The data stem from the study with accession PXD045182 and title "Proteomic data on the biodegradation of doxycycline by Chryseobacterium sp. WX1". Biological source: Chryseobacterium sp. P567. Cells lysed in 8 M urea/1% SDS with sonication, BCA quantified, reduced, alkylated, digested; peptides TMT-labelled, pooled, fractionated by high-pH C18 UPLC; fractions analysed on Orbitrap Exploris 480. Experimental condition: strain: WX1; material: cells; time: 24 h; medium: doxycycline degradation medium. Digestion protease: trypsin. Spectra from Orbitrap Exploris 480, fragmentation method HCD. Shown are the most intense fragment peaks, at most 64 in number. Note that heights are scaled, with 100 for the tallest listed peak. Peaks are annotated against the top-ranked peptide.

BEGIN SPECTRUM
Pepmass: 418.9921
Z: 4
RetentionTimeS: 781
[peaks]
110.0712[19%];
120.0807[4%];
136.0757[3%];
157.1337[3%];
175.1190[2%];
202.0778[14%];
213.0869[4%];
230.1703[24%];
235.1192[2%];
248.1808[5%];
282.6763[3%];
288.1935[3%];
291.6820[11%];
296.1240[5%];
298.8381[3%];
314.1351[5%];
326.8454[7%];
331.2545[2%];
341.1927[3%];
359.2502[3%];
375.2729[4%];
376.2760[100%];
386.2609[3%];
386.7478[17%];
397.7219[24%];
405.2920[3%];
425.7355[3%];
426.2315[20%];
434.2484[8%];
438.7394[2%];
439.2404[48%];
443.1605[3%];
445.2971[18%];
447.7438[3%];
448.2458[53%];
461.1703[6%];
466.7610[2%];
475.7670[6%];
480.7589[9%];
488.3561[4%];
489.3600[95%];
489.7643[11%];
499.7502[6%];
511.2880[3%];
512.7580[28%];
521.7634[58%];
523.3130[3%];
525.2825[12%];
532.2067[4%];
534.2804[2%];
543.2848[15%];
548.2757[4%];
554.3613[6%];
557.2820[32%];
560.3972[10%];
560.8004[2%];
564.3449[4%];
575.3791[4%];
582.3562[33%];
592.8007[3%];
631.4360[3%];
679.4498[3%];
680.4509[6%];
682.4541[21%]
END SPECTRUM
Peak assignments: y1 +K(tmt) 376.2760, y2 +I 489.3600, y3 +A 560.3972, y4 +A 631.4360, b2 +SK(tmt) 445.2971, b3 +H 582.3562, b3^2 291.6820, b5^2 +PD 397.7219, b6^2 +T 448.2458, b7^2 +M(ox) 521.7634, b8^2 +A 557.2820, b9^2 +A 592.8007, y1-17 359.2502, b3-18 564.3449, b3-18^2 282.6763, b6-18^2 439.2404, b7-18^2 512.7580, b8-18^2 548.2757, a3 554.3613, int(PD) 213.0869, int(HP) 235.1192, int(PDT-18) 296.1240, int(PDT) 314.1351, int(PDTM(ox)) 461.1703, int(PDTM(ox)A) 532.2067, immonium H 110.0712, tag ion 230.1703
Top hit: SK(tmt)HPDTM(ox)AAIK(tmt) (firm, 99%)
Mods: a TMT 6/10/11-plex tag on K2, oxidation on M7 and a TMT 6/10/11-plex tag on K11 | Formula: C67[13C]8H127N17[15N]2O21S | Monoisotopic mass: 1671.9384 Da | Error: +0.6 ppm | Matched intensity: 73% | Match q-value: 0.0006 | Neutral mass: 1671.939 Da | Residues the ladder does not order: S1-K2, P4-D5